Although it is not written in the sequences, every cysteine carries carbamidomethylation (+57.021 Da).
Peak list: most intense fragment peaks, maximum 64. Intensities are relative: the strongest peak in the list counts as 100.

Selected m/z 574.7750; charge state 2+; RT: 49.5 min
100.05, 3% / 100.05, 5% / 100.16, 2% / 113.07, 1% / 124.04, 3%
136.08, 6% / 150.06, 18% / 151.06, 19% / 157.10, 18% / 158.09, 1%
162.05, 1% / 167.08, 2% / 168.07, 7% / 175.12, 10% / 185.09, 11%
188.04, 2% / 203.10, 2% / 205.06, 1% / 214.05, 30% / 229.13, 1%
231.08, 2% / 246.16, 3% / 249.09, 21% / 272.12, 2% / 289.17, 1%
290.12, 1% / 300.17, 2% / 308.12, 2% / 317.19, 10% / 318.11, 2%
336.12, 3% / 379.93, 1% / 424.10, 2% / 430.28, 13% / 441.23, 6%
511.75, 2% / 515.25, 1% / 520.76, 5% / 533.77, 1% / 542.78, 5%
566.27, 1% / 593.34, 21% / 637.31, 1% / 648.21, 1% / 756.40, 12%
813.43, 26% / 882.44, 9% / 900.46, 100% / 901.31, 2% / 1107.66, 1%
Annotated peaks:
175.12  y1+
246.16  y2+
317.19  y3+
430.28  y4+
593.34  y5+
756.40  y6+
813.43  y7+
900.46  y8+
249.09  b2+
336.12  b3+
158.09  y1-NH3+
229.13  y2-NH3+
300.17  y3-NH3+
882.44  y8-H2O+
515.25  y9-H2O++
185.09  b2-CH4SO+
231.08  b2-H2O+
272.12  b3-CH4SO+
318.11  b3-H2O+
542.78  prec-CH4SO++
566.27  prec-NH3++
290.12  internal SGY-H2O
308.12  internal SGY
136.08  imm. Y
Peptide call: TM(+15.99)SGYYLAAR
P(correct): 99%
Close rivals: nothing close
Molecular formula: C50H77N13O16S
Calculated monoisotopic mass: 1147.5332 Da
Error: +2.0 ppm
Bonds covered: 8 of 9
Residues whose order the peaks leave open: T1-M2

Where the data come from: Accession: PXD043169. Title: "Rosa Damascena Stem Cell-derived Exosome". Species of origin: Rosa x damascena. Proteomic profiling of exosomes derived from Rosa damascena stem cells. Exosome proteins were separated by SDS-PAGE and the gel was cut into molecular-weight fractions that were digested and analysed by LC-MS/MS. The sample: material: stem cell-derived exosome; extract: SDS-PAGE in-gel tryptic digest. Protease: trypsin. The peptides were measured on Q Exactive.